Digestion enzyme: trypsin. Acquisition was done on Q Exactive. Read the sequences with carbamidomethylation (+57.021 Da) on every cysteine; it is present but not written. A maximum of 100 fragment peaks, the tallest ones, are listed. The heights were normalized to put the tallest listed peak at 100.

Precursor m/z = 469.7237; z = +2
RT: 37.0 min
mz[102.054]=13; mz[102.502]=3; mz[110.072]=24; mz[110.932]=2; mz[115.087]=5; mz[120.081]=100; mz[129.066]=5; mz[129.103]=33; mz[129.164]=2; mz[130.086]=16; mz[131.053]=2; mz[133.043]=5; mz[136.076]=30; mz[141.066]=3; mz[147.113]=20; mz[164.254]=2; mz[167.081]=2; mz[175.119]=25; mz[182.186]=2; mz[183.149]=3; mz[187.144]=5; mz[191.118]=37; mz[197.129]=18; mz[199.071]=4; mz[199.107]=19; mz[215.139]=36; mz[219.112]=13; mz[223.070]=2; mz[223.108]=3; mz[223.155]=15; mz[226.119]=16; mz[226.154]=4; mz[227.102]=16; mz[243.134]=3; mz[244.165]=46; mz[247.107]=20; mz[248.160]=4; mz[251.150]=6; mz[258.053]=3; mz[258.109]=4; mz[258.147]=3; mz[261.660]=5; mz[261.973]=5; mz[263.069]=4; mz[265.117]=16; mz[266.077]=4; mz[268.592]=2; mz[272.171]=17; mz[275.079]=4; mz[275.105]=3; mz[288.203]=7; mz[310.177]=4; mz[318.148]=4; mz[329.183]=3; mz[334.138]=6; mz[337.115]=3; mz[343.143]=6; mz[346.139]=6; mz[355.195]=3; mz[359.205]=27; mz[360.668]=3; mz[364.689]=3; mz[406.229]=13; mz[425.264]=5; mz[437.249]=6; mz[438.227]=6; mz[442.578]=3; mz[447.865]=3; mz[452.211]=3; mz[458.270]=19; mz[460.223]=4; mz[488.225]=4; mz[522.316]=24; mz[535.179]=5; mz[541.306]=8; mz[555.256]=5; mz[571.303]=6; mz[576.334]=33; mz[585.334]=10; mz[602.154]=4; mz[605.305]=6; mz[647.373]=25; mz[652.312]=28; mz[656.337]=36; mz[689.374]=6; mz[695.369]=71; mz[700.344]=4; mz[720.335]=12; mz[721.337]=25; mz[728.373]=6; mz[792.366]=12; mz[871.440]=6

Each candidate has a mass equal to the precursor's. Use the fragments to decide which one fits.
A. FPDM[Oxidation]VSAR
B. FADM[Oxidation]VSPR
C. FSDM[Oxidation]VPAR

Option B.

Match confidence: 0.99
Labelled peaks:
  175.119 y(1)
  272.171 y(2)
  359.205 y(3)
  458.270 y(4)
  605.305 y(5)
  720.335 y(6)
  360.668 y(6)++
  219.112 b(2)
  334.138 b(3)
  541.306 y(5)-CH4SO
  656.337 y(6)-CH4SO
  191.118 a(2)
  120.081 F immonium